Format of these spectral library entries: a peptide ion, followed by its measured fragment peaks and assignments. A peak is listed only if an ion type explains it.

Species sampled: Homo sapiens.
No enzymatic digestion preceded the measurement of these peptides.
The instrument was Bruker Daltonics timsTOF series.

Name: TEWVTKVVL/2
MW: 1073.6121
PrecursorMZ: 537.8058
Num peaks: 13
231.098 6 b2
417.179 23 b3
428.284 13 internal VTKV
458.318 19 y4
515.296 10 internal WVTK
559.379 29 y5
617.290 10 b5
658.441 24 y6
745.399 6 b6
827.415 6 b7-NH3
827.506 13 y7-NH3
844.510 100 y7
943.521 18 b8
Reliability: 99%

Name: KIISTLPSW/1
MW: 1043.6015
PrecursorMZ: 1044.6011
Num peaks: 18
355.262 2 b3
389.177 13 y3
415.252 10 internal IIST
442.295 4 b4
502.261 7 y4
515.349 8 a5
525.334 2 b5-H2O
543.346 20 b5
628.435 34 a6
638.415 25 b6-H2O
656.429 100 b6
690.333 2 y6
735.477 2 b7-H2O
753.489 8 b7
803.421 5 y7
840.514 6 b8
916.511 2 y8
1026.593 9 precursor-H2O
Reliability: 99%